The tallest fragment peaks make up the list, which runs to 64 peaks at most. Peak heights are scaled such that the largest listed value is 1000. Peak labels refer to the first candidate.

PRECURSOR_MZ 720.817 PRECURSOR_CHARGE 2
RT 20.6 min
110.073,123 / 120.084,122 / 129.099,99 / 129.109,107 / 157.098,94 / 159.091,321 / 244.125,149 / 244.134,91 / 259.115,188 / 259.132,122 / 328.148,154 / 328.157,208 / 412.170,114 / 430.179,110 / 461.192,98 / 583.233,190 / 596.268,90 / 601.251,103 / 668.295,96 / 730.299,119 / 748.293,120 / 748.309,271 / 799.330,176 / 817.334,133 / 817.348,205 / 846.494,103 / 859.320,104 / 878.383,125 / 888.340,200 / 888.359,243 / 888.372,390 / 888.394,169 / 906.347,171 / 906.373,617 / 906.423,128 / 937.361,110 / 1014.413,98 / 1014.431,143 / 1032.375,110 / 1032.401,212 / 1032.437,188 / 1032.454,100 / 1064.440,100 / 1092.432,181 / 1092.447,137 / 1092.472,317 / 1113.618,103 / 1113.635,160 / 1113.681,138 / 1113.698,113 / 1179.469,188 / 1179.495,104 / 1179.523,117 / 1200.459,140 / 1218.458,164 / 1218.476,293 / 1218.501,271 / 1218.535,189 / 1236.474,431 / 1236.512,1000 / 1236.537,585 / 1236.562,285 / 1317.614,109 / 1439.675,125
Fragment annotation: b3 at 430.179, b5 at 601.251, b6 at 748.309, b8 at 906.373, b9 at 1092.447, b10 at 1179.495, b11 at 1236.512, b12^2+ at 668.295, y3-H2O at 244.125, b3-H2O at 412.170, b5-H2O at 583.233, b6-H2O at 730.299, b7-H2O at 817.334, b8-H2O at 888.359, b11-H2O at 1218.501, a8 at 878.383, int(SGV) at 244.134, immonium H at 110.073, immonium F at 120.084, immonium W at 159.091
Possible sequences:
#1 EYHGNFSAWSGVS 0.99
Formula: C65H85N17O21
Explained intensity: 37%
From protein: Cytokine receptor common subunit gamma (IL2RG, P31785)
Residues: 302-314
Organism: Homo sapiens
Measured neutral mass: 1439.619 Da

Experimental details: The sample is from Homo sapiens. Recorded for this sample: run type: fraction series; strain: IHW09075; material: HLA-homozygous B lymphoblastoid cells; medium: RPMI with 15% fetal bovine serum and sodium pyruvate; extract: HLA-DQ-bound peptides (SPVL3 antibody affinity eluate); fraction: RP-HPLC fraction 21. Protease treatment was omitted before the peptides were measured. The instrument used was TripleTOF 5600.